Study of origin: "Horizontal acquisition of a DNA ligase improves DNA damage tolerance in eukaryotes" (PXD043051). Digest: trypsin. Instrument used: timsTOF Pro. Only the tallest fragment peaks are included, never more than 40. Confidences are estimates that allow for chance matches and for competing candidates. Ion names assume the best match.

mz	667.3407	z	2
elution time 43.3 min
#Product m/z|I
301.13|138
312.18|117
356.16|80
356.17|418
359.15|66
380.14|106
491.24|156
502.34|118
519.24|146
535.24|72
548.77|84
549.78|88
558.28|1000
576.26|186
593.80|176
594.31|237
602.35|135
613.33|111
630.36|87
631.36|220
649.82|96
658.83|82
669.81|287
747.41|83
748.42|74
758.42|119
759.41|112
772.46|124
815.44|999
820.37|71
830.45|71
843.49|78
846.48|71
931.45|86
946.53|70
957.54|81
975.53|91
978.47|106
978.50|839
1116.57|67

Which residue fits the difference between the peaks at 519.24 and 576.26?
Measured gap 57.02 versus residue mass 57.02: a match to glycine (G).

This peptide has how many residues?
Residues: 11.

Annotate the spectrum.
630.36,y5+
758.42,y6+ +Q
815.44,y7+ +G
978.50,y8+ +Y
558.28,y9++ +H
593.80,y10++ +A
356.17,b3+ +FAH
519.24,b4+ +Y
576.26,b5+ +G
931.45,b8+ +QIN
613.33,y5-NH3+
549.78,y9-NH3++
491.24,a4+
658.83,prec-NH3++
301.13,int(HY)
594.31,y10++ iso1

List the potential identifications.
FAHYGQINIDR [confident]